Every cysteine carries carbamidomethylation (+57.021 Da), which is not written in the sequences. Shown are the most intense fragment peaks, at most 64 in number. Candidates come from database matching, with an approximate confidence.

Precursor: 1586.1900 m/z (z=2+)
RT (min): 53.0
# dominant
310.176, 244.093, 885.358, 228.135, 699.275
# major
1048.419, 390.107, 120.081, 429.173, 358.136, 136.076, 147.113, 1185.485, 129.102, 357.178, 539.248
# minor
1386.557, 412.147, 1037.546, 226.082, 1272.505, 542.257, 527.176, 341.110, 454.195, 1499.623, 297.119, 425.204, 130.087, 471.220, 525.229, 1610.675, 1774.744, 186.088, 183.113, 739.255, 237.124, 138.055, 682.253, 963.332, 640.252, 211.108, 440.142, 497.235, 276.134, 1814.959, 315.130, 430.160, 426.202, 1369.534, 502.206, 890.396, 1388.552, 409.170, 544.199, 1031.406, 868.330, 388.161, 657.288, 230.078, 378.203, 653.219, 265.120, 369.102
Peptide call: INENADGSFDYGLFQINSHYWCNDYK at M+1 (confidence 0.90)
Matched intensity: 78% | Cleavages seen: 16 of 25 | From protein: Lysozyme-like protein 6 (LYZL6, O75951) | Organism: Homo sapiens | Precursor neutral mass: 3170.365 Da (M+1 peak)
Peak identities: 147.113 [y1] | 310.176 [y2] | 425.204 [y3] | 539.248 [y4] | 699.275 [y5] | 885.358 [y6] | 1048.419 [y7] | 1185.485 [y8] | 1272.505 [y9] | 1386.557 [y10] | 1499.623 [y11] | 228.135 [b2] | 357.178 [b3] | 471.220 [b4] | 542.257 [b5] | 657.288 [b6] | 129.102 [y1-H2O] | 130.087 [y1-NH3] | 682.253 [y5-NH3] | 868.330 [y6-NH3] | 1369.534 [y10-NH3] | 1610.675 [y12-NH3] | 211.108 [b2-NH3] | 454.195 [b4-NH3] | 525.229 [b5-NH3] | 640.252 [b6-NH3] | 186.088 [NA internal] | 226.082 [NE-H2O internal] | 230.078 [ND internal] | 244.093 [NE internal] | 276.134 [FQ internal] | 297.119 [ENA-H2O internal] | 315.130 [ENA internal] | 358.136 [NEN internal] | 388.161 [SHY internal] | 390.107 [CND internal] | 429.173 [NENA internal] | 430.160 [ENAD internal] | 502.206 [NSHY internal] | 120.081 [Imm-F] | 136.076 [Imm-Y]

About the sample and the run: The analysed material came from Homo sapiens. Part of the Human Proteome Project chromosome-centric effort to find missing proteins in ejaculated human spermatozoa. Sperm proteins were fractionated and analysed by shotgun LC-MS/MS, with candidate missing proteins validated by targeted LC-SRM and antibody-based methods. Sample details: material: ejaculated spermatozoa. Proteins were proteolysed with trypsin. Which fragmentation method? HCD.